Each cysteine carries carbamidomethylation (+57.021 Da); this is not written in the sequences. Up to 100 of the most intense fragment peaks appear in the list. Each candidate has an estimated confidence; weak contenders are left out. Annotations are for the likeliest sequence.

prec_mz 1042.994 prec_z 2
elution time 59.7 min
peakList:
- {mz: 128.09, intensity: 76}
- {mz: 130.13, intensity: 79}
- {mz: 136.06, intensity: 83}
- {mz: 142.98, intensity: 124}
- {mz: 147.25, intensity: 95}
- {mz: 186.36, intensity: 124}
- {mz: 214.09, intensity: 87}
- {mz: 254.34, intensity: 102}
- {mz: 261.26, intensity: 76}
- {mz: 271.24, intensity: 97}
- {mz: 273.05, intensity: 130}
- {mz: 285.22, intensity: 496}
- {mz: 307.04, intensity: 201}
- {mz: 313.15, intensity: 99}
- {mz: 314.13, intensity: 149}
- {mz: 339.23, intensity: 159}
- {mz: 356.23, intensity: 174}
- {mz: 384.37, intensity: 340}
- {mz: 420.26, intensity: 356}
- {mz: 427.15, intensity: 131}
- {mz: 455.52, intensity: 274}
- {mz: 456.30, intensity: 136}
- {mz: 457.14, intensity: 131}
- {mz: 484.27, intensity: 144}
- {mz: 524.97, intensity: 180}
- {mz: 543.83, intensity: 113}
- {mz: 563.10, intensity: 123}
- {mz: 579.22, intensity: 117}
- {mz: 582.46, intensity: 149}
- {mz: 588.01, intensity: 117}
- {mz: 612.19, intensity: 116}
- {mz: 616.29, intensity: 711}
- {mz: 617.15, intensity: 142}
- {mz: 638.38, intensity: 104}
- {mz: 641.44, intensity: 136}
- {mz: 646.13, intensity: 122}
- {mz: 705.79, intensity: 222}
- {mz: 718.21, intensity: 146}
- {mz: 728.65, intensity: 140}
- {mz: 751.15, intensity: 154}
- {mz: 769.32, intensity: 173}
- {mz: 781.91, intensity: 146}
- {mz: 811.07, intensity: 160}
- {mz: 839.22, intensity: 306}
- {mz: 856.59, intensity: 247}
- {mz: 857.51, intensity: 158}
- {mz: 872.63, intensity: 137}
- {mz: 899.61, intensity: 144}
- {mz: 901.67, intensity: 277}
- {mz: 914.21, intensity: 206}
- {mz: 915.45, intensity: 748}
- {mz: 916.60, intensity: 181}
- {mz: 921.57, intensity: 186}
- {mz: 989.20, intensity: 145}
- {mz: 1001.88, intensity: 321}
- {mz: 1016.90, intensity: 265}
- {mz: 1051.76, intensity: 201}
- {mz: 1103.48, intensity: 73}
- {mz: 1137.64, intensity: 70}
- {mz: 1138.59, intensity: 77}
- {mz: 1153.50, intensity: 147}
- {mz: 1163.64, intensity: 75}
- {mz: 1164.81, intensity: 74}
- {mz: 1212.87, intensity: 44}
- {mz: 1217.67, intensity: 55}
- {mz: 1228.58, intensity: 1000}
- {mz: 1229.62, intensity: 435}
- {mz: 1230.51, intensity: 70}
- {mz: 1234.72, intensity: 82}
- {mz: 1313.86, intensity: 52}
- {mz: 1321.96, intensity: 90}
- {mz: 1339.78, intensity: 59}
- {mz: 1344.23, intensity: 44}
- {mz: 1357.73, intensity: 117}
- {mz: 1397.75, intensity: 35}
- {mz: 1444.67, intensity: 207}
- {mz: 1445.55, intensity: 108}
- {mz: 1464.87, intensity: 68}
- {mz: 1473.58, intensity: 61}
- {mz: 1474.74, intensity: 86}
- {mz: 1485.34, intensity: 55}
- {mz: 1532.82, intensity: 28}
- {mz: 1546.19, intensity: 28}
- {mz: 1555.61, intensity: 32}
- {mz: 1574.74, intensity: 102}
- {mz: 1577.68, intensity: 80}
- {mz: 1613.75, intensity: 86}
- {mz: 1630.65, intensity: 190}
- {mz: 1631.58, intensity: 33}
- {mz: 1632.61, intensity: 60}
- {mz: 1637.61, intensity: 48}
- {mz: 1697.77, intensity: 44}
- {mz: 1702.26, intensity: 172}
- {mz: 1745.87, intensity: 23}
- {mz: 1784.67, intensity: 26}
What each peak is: 147.25 y1 | 307.04 y2 | 420.26 y3 | 616.29 y5 | 915.45 y8 | 1228.58 y11 | 1357.73 y12 | 1444.67 y13 | 1630.65 y15 | 285.22 b3 | 384.37 b4 | 641.44 b7 | 130.13 y1-NH3 | 1339.78 y12-H2O | 1555.61 y14-H2O | 1613.75 y15-NH3 | 839.22 b9-H2O | 1153.50 b12-NH3 | 142.98 a2 | 356.23 a4 | 427.15 a5 | 484.27 a6 | 617.15 y5 M+1 | 916.60 y8 M+1 | 1229.62 y11 M+1 | 1445.55 y13 M+1 | 1631.58 y15 M+1
Top candidate: AVNVAGESEPSEPSDPVLCK
Match probability: 99%
Other candidates: -
Molecular formula: C87H141N23O34S | Theoretical neutral mass: 2083.9732 Da | Explained intensity: 46% | Cleavages seen: 11 of 19 | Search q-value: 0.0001 | From protein: Titin isoform X1 (ttn.2, A0AC58GHF7) | Location: 12697-12716 | Neutral mass: 2083.973 Da

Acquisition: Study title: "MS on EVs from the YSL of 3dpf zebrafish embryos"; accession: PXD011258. The specimen is from Danio rerio. Sample conditions: material: extracellular vesicles. Digestion enzyme: trypsin. Precursors were fragmented using HCD; instrument: LTQ Orbitrap. Low-resolution MS/MS; allow 0.5 m/z on fragment masses.